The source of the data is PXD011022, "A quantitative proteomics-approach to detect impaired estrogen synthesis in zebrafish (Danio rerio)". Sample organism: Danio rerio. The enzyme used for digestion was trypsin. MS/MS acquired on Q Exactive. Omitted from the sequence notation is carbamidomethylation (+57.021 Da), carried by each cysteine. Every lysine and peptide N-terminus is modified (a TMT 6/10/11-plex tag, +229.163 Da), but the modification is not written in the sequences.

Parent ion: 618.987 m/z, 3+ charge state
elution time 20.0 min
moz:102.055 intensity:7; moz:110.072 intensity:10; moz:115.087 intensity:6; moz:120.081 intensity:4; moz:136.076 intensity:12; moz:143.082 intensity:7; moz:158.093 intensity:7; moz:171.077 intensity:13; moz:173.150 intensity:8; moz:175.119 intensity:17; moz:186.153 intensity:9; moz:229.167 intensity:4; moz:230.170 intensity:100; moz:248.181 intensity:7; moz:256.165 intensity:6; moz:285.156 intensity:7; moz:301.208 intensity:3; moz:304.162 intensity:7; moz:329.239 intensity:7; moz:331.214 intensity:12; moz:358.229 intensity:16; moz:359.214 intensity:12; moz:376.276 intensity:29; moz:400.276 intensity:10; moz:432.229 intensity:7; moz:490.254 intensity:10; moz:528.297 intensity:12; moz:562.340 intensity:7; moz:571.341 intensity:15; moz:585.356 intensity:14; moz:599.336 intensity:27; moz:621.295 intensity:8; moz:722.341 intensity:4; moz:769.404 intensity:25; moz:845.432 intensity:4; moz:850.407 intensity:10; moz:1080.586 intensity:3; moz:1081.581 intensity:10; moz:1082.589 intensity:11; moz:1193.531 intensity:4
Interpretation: AVANYDSVEDGEK
ID confidence: 0.85
Other candidates: EMMTQVEDERK via the M+1 peak 0.10
More than one peptide fits the precursor and some of the fragments.
Share of listed intensity explained: 38%; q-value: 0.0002; Source protein: Peroxisomal multifunctional enzyme type 2 (hsd17b4, Q8AYH1); Precursor neutral mass: 1853.939 Da
Identified fragments (top candidate): 230.170 tag ion; 376.276 y1; 585.356 b4; 136.076 immonium Y; 400.276 b2; 102.055 immonium E; 562.340 y3; 845.432 b6-H2O; 301.208 b1